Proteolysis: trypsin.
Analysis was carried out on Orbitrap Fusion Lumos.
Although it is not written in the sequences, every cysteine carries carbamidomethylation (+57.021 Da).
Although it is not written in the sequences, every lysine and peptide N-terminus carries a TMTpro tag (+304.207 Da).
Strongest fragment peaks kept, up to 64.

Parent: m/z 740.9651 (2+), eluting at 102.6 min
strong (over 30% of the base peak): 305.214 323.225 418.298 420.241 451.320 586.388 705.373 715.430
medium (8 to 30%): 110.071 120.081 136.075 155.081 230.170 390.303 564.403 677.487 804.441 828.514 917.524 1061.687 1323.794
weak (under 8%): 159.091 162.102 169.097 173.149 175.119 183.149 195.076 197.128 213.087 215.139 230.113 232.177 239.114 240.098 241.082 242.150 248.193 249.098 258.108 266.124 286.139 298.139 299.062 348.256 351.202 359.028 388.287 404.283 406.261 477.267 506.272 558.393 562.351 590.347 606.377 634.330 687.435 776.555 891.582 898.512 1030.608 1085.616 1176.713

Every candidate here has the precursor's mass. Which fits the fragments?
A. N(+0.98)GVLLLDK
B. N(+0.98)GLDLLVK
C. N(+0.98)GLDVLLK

C = N(+0.98)GLDVLLK. Matching b and y ions: 5 for A, 9 for B and 13 for C.

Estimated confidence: confident
Marked peaks: b1+ (420.241), y1+ (451.320), b4+ (705.373), tag ion (305.214), b5+ (804.441), b6+ (917.524), y2+ (564.403), y7+ (1061.687), y3+ (677.487), y4+ (776.555), b2+ (477.267), b7+ (1030.608), b3+ (590.347), y5+ (891.582), a3+ (562.351), internal GLD (286.139)